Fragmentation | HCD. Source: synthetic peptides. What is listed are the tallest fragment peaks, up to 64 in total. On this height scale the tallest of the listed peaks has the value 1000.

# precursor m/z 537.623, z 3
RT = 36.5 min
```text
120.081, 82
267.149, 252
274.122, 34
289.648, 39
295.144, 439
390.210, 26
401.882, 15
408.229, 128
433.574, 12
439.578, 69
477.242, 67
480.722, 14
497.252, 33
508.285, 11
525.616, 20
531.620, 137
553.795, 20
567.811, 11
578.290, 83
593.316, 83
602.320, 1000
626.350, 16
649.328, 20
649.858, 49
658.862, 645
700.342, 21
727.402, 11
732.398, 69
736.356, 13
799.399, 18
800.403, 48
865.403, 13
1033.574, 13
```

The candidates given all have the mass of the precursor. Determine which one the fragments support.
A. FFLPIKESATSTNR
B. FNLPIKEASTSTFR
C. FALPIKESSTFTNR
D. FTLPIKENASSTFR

FFLPIKESATSTNR, choice A. Looking at matched b and y ions, we get 16 for A, 1 for B, 2 for C and 1 for D.

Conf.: 99%
Fragment annotation:
120.08	F immonium
267.15	a2
289.65	y5^2
295.14	b2
390.21	y3
401.88	y11^3
408.23	b3
439.58	y12^3
477.24	y4
497.25	y9^2
508.29	b9-H2O^2
531.62	precursor-H2O^3
553.80	y10^2
567.81	b10^2
578.29	y5
593.32	y11-H2O^2
602.32	y11^2
626.35	internal PIKESA
649.33	y6
649.86	y12-H2O^2
658.86	y12^2
732.40	y13^2
736.36	y7
865.40	y8
1033.57	b9